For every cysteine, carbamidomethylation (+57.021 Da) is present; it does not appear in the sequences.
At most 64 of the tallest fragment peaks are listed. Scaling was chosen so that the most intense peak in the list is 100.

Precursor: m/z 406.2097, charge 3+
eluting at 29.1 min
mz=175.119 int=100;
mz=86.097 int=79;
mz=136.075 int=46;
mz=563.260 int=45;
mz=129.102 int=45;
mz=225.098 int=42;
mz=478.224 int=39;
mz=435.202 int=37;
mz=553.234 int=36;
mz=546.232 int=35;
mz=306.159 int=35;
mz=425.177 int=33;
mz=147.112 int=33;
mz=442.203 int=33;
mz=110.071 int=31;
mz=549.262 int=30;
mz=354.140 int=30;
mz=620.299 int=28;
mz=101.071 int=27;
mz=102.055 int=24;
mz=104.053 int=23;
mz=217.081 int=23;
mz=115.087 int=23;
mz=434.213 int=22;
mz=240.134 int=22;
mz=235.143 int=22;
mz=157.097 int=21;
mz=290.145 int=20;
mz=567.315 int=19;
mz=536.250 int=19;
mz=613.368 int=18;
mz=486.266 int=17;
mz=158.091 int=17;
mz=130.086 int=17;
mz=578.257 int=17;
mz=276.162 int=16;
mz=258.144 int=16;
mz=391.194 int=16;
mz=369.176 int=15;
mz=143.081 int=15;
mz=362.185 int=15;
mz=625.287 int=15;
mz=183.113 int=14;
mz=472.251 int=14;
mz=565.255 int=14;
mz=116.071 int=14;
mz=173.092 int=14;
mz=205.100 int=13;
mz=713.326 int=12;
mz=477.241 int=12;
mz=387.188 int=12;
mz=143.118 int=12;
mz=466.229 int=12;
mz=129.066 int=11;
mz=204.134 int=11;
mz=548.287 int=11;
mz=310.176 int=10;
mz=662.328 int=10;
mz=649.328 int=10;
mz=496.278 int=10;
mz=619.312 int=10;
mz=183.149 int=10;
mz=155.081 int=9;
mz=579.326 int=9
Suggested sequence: EKEPIAASTN(deam)R, high, 99%
PTMs: deamidation on N10
Chemical formula: C50H85N15O20
Calculated mass: 1215.6095 Da
Mass error: -1.9 ppm
Protein match: Spectrin alpha chain, non-erythrocytic 1 (Sptan1, P16546)
Location: 802-812
Observed mass: 1215.607 Da
What each peak is:
175.119  y1
290.145  y2
391.194  y3
478.224  y4
549.262  y5
620.299  y6
258.144  b2
387.188  b3
158.091  y1-NH3
240.134  b2-H2O
369.176  b3-H2O
466.229  b4-H2O
102.055  a1
86.097  immonium L/I

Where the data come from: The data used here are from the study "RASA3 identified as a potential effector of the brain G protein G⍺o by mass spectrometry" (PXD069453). The origin of the sample is Mus musculus. Sample conditions: material: whole brain lysate immunoprecipitate; treatment: anti-Gαo IP, GDP; dose: 100 µM nucleotide; extract: gel plug in-gel tryptic digest. enzyme=trypsin. Spectra from Q Exactive Plus, fragmentation method HCD.